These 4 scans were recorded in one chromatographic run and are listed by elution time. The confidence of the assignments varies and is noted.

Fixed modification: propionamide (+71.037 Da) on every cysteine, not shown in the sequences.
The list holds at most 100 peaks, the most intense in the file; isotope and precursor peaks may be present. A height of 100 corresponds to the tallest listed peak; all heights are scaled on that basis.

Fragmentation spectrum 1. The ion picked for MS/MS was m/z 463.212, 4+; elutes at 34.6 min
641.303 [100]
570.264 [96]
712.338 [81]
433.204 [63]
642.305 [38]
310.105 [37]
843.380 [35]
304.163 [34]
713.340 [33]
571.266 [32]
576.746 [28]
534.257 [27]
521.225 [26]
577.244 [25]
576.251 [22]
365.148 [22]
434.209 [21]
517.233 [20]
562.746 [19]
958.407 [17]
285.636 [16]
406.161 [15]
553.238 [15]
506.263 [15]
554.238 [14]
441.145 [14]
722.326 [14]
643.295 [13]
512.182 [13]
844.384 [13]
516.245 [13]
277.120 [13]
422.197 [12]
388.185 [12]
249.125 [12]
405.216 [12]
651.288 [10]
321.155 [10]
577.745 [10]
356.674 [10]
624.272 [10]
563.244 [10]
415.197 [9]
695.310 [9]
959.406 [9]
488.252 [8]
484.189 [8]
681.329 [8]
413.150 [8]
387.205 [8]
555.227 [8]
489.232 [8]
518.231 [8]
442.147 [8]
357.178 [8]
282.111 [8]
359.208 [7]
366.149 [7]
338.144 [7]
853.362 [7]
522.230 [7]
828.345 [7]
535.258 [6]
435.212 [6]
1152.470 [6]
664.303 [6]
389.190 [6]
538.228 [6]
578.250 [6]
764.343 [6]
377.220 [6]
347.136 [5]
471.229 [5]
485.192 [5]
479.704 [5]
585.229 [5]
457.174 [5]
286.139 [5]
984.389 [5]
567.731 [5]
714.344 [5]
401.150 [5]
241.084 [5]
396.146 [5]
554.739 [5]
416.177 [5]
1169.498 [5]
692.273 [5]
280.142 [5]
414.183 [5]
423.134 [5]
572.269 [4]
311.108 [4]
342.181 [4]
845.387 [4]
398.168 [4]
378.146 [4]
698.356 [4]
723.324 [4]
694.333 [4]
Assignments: no assignments
Top candidate: unidentified
Precursor neutral mass: 1848.819 Da

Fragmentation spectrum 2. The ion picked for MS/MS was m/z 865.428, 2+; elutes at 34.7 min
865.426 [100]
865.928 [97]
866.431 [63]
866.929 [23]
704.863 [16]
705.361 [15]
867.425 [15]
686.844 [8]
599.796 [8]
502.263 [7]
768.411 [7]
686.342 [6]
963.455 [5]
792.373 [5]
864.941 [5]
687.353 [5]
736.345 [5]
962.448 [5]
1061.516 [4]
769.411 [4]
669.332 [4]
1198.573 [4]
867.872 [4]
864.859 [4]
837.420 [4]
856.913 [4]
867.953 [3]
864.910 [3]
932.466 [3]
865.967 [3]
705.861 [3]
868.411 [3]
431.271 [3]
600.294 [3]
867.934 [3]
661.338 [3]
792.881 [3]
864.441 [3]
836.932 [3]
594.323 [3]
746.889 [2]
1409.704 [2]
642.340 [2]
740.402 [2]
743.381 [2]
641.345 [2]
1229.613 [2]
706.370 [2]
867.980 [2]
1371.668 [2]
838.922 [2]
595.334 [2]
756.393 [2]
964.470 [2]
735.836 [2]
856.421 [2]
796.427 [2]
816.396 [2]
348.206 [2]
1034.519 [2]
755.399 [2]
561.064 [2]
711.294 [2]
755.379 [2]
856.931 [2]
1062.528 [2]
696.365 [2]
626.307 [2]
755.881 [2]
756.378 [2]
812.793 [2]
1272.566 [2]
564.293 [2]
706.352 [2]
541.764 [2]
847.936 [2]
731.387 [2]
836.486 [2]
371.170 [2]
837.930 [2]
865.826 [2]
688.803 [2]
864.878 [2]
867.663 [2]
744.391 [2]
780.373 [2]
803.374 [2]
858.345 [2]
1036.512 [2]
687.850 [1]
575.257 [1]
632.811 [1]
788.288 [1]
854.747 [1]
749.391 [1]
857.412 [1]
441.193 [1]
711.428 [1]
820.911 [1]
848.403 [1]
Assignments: no assignments
Top candidate: no reliable match
Precursor neutral mass: 1728.841 Da

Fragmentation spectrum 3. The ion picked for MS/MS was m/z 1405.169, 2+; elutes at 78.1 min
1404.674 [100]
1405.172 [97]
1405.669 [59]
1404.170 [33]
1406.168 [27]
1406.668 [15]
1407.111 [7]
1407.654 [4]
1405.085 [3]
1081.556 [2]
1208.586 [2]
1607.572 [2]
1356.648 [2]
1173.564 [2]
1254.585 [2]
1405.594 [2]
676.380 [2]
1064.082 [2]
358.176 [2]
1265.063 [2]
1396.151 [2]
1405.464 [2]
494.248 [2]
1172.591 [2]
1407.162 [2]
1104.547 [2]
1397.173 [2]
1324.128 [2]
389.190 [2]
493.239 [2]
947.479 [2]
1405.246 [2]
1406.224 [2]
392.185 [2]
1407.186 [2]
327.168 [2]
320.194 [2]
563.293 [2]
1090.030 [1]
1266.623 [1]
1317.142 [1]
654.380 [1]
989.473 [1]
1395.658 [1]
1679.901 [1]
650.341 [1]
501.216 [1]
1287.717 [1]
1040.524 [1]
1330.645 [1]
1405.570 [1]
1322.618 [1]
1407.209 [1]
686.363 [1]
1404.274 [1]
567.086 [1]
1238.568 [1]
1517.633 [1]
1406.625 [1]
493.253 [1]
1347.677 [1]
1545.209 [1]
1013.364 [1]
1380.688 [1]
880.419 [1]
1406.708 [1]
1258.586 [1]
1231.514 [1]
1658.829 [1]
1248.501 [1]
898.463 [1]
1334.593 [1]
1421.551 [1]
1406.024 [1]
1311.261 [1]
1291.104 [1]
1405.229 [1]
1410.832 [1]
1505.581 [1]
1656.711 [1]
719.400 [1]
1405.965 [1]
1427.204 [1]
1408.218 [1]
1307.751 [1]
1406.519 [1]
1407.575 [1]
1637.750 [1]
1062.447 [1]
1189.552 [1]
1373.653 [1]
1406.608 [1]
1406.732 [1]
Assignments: no assignments
Top candidate: unknown
Precursor neutral mass: 2808.323 Da

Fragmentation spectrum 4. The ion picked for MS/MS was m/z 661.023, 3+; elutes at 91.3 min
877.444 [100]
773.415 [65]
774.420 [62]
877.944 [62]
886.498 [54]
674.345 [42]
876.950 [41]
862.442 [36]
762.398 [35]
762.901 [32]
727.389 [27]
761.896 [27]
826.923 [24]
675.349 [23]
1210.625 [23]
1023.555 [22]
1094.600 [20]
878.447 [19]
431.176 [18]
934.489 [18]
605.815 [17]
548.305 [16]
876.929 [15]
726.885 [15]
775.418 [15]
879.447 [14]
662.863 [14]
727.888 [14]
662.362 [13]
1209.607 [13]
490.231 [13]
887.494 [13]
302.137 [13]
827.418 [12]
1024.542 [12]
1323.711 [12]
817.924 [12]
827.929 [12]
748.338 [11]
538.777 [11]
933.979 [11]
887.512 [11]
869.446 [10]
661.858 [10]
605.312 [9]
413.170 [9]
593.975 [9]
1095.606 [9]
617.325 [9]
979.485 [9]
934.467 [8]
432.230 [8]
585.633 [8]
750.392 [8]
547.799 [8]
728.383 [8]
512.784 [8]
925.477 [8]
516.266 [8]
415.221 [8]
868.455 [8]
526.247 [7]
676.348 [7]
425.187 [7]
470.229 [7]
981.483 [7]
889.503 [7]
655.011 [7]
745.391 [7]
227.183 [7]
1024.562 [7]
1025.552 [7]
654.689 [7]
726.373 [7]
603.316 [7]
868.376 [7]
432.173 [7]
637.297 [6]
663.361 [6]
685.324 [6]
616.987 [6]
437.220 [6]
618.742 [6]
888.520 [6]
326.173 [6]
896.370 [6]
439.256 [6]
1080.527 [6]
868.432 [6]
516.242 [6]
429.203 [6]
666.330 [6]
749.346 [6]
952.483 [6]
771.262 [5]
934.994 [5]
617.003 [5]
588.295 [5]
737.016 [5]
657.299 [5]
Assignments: no assignments
Top candidate: none found
Precursor neutral mass: 1980.047 Da
A peptide near this m/z would explain some peaks: ILTEAEIDAHLVALAERD, charge 3, m/z 660.35; its peaks: y_6 674.345, y_7 773.415, y_8 886.498, y_9 1023.555, y_10 1094.600

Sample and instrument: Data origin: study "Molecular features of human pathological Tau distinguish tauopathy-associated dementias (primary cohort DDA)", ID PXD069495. The sample is from Homo sapiens. Sample details: material: cerebral cortex; clinical group: chronic traumatic encephalopathy; extract: sarkosyl-insoluble fraction. Proteolytic enzyme: trypsin. What were the spectra measured on? timsTOF Pro.